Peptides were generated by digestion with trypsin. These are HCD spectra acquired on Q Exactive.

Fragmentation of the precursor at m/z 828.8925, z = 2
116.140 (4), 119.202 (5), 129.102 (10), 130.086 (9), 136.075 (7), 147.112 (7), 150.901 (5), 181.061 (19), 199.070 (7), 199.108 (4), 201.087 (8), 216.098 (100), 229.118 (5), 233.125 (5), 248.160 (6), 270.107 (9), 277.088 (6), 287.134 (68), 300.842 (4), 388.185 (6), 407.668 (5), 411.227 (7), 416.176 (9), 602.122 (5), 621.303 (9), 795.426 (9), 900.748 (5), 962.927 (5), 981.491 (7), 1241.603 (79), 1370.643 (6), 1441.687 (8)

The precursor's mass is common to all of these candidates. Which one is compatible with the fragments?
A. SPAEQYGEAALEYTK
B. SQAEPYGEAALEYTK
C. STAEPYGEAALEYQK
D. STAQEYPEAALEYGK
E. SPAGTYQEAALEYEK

The answer is B. Matched b and y ions stand at 5 for A, 12 for B, 1 for C, 2 for D and 1 for E.

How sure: 0.99
Labelled peaks: 147.11 is y1; 248.16 is y2; 411.23 is y3; 795.43 is y7; 981.49 is y9; 1241.60 is y11; 621.30 is y11^2+; 1370.64 is y12; 1441.69 is y13; 216.10 is b2; 287.13 is b3; 416.18 is b4; 129.10 is y1-H2O; 130.09 is y1-NH3; 199.07 is b2-NH3; 270.11 is b3-NH3; 388.19 is a4; 201.09 is int(AE); 136.08 is immonium Y